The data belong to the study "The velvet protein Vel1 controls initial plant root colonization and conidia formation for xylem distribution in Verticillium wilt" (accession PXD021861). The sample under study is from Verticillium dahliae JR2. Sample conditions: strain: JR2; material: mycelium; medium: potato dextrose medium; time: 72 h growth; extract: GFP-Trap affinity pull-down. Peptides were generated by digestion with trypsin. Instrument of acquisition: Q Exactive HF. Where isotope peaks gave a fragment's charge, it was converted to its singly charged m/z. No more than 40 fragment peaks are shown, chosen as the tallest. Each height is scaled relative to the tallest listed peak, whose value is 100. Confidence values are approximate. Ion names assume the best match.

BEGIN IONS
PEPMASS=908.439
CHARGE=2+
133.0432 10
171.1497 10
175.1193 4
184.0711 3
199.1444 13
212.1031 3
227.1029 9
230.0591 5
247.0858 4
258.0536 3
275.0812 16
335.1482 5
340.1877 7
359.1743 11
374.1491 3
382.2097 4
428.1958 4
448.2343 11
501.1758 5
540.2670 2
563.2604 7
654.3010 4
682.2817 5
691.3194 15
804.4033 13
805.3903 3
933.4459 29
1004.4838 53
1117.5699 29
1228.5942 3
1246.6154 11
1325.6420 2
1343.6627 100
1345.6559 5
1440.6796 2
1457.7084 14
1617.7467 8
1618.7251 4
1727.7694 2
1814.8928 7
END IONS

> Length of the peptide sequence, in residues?
Length: 15 residues.

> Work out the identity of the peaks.
175.1193 -> y1 +R; 335.1482 -> y2 +C(cam); 448.2343 -> y3 +I; 563.2604 -> y4 +D; 691.3194 -> y5 +Q; 804.4033 -> y6 +I; 933.4459 -> y7 +E; 1004.4838 -> y8 +A; 1117.5699 -> y9 +L; 1246.6154 -> y10 +E; 1343.6627 -> y11 +P; 1457.7084 -> y12 +N; 1617.7467 -> y13 +C(cam); 199.1444 -> b2 +VV; 359.1743 -> b3 +C(cam); 1228.5942 -> y10-18; 1325.6420 -> y11-18; 1440.6796 -> y12-17; 682.2817 -> b6-17; 171.1497 -> a2; 212.1031 -> NP internal; 227.1029 -> PE internal; 247.0858 -> C(cam)N-28 internal; 275.0812 -> C(cam)N internal; 340.1877 -> PEL internal; 374.1491 -> VC(cam)N internal; 501.1758 -> C(cam)NPE internal; 540.2670 -> PELAE internal; 133.0432 -> immonium C(cam)

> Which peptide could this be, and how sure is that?
VVC(cam)NPELAEIQDIC(cam)R
Probability correct: 0.99

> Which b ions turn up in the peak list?
b2 and b3.

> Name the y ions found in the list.
y1, y2, y3, y4, y5, y6, y7, y8, y9, y10, y11, y12 and y13.